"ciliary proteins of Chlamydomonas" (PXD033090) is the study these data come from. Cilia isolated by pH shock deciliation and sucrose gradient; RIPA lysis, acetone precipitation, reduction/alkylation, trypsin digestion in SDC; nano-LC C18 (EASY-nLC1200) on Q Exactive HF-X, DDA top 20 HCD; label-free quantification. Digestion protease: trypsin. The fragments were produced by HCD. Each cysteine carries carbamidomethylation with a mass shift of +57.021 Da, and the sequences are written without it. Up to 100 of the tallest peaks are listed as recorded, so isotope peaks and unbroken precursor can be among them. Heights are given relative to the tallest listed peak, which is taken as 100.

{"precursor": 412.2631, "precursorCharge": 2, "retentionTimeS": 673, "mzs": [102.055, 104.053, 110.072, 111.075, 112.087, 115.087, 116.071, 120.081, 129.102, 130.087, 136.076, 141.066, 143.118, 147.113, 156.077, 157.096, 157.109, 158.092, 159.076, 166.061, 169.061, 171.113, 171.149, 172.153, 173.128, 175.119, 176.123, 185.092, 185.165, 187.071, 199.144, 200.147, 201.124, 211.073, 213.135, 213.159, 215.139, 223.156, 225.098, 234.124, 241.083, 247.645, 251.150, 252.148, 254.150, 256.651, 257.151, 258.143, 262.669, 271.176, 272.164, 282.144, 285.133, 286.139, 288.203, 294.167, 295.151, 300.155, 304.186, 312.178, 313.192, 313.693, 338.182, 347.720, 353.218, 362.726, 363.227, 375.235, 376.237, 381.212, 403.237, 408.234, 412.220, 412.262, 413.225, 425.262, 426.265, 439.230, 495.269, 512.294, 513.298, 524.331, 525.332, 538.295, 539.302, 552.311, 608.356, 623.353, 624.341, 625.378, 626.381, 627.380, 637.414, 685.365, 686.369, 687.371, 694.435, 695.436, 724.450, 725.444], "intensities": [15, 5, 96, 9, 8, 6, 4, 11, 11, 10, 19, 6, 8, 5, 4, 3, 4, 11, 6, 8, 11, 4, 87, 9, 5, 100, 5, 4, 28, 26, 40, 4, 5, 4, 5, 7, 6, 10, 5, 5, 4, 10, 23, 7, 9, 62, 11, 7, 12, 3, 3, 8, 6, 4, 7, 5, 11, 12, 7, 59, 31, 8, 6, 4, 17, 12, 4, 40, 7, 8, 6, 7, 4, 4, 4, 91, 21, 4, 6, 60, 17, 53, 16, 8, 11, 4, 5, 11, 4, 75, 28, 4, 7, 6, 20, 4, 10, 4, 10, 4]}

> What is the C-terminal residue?
Arginine, written R.

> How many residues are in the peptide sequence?
Peptide length = 7 residues.

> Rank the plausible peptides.
VVLHSLR
Reliability: very high, 99%

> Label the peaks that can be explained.
110.072 = imm H, 111.075 = imm H M+1, 112.087 = imm R-NH3, 157.109 = y1-H2O, 158.092 = y1-NH3, 171.149 = a2, 172.153 = a2 M+1, 173.128 = SL-CO internal, 175.119 = y1, 176.123 = y1 M+1, 185.165 = VL-CO internal, 199.144 = b2, 200.147 = b2 M+1, 201.124 = SL internal, 213.159 = VL internal, 223.156 = LH-CO internal, 225.098 = HS internal, 247.645 = y4-H2O^2+, 251.150 = LH internal, 256.651 = y4^2+, 257.151 = y4^2+ M+1, 271.176 = y2-NH3, 288.203 = y2, 304.186 = y5-H2O^2+, 313.192 = y5^2+, 313.693 = y5^2+ M+1, 338.182 = LHS internal, 362.726 = y6^2+, 363.227 = y6^2+ M+1, 375.235 = y3, 376.237 = y3 M+1, 412.262 = p^2+, 495.269 = y4-NH3, 512.294 = y4, 513.298 = y4 M+1, 608.356 = y5-NH3, 625.378 = y5, 626.381 = y5 M+1, 627.380 = y5 M+2, 724.450 = y6
Further peaks fit a co-eluting peptide: EGLVIHR [z=2] - 187.071 = b2, 300.155 = b3, 312.178 = y2, 425.262 = y3, 524.331 = y4, 637.414 = y5, 694.435 = y6